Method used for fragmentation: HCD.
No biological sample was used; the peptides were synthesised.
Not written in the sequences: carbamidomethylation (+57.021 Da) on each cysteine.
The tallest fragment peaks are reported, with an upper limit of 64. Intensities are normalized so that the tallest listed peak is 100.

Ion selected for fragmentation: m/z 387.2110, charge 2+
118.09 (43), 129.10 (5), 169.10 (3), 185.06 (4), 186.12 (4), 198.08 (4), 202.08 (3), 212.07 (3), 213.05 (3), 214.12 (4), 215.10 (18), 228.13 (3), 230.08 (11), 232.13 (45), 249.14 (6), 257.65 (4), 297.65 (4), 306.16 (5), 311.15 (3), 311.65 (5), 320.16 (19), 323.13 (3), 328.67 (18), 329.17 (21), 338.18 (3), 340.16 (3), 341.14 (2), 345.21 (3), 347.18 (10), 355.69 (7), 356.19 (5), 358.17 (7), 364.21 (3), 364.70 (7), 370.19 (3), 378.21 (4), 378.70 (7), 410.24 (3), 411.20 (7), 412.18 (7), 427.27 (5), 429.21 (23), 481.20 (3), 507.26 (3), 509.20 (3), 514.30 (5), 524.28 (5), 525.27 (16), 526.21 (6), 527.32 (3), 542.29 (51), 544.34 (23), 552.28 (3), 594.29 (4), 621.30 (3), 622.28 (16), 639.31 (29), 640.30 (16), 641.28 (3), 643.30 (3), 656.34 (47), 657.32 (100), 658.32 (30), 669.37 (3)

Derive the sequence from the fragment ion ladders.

The precursor's neutral mass is 772.407 Da, given m/z 387.2110 and charge 2+.

y ions: C-terminus first, starting mass water plus a proton (19.018):
y1 118.09: +99.07 = V
y2 232.13: +114.04 = N
y3 345.21: +113.08 = L/I
y5 544.34: +199.13 = a gap that could be A + K
From: last y ion; to: whole peptide (MH+); difference: 229.07 = a gap that could be D + N

b series | from N-terminus | start H+ (1.007):
b2 230.08: +229.07 = a gap that could be D + N
b3 358.17: +128.09 = K
b4 429.21: +71.04 = A
b5 542.29: +113.08 = L/I
b6 656.34: +114.05 = N
Taking water and the last b ion from MH+ leaves 99.06 = V

Reading, N- to C-terminus: [229.07 Da]KALNV (unresolved stretches are given as masses). Leu and Ile weigh the same, so both are written L.

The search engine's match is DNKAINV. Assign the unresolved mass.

The gap of 229.07 is DN, calculated 229.070.
Peptide mass: 772.408 Da (calculated).

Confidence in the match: 99%
Ions assigned: 118.09 is y1, 202.08 is a2, 212.07 is b2-H2O, 213.05 is b2-NH3, 214.12 is y2-H2O, 215.10 is y2-NH3, 228.13 is internal IN, 230.08 is b2, 232.13 is y2, 320.16 is b6-NH3²⁺, 328.67 is b6²⁺, 340.16 is b3-H2O, 341.14 is b3-NH3, 345.21 is y3, 358.17 is b3, 378.21 is precursor-H2O²⁺, 378.70 is precursor-NH3²⁺, 411.20 is b4-H2O, 412.18 is b4-NH3, 427.27 is internal NKAI, 429.21 is b4, 514.30 is a5, 524.28 is b5-H2O, 525.27 is b5-NH3, 527.32 is y5-NH3, 542.29 is b5, 544.34 is y5, 639.31 is b6-NH3, 656.34 is b6